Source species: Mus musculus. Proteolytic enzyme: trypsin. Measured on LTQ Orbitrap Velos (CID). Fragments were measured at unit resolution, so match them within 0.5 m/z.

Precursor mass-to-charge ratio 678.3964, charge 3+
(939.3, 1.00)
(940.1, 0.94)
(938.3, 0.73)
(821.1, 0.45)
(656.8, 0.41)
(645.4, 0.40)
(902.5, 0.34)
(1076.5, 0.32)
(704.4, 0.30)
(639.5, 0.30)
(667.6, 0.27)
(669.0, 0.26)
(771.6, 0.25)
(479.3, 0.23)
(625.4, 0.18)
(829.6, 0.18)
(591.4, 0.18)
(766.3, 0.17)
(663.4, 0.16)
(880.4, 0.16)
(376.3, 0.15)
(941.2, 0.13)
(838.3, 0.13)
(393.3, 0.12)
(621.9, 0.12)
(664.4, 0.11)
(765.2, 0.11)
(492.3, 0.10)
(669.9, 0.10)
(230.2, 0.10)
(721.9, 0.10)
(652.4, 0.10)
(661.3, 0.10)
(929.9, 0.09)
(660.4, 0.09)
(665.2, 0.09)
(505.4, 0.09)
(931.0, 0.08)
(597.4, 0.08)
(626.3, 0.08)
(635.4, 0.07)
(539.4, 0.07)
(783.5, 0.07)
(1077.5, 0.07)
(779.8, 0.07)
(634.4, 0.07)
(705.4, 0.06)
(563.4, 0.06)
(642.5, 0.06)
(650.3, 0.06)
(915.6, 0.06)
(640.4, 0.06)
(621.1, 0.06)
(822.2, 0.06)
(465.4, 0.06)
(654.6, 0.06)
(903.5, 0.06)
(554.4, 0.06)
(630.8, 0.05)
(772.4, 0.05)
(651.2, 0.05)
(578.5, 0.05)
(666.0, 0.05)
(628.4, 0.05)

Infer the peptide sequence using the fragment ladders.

Converting the precursor at m/z 678.3964 (3+) to neutral mass gives 2032.167 Da.

From the C-terminus, the y series, with water plus one proton (19.018) as its origin:
y1 376.3: +357.3 = K(+229.16)
y2 505.4: +129.1 = E
y3 652.4: +147.0 = F
y4 880.4: +228.0 = C(+125.05)
y6 1076.5: +196.1 = a gap that may be P + V (this step gives no order)
Intact peptide (MH+) less the final y ion: 956.7 = residues left unassigned

The b-ion series, read from the N-terminus, with a start of 1.007 (one proton):
b1 393.3: +392.3 = Y with the terminal +229.16
b2 492.3: +99.0 = V
b3 591.4: +99.1 = V
b4 704.4: +113.0 = L/I

The complement of y 1076.5 lies 253.3 from b 704.4: a gap that may be P + R (this step gives no order)

Sequence with mass gaps: [TMT6plex]-YVVL<253.3><196.1>C[Nethylmaleimide]FEK[TMT6plex]. Each L may be isoleucine.

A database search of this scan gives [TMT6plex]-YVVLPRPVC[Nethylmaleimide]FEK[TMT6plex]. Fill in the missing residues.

PR weighs 253.154, for the gap of 253.3.
PV weighs 196.121, for the gap of 196.1.
Whole peptide: calculated 2032.159 Da, measured 2032.167.

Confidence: near certain
Fragment annotation: y1 376.3; b1 393.3; b6++ 479.3; b2 492.3; y2 505.4; a3 563.4; b3 591.4; y3-H2O 634.4; y3-NH3 635.4; y3 652.4; b4 704.4; b4 isotope 705.4; y9++ 721.9; b10++ 765.2; y10++ 771.6; b5-H2O 783.5; y11++ 821.1; b11++ 829.6; y4 880.4; y6 1076.5; y6 isotope 1077.5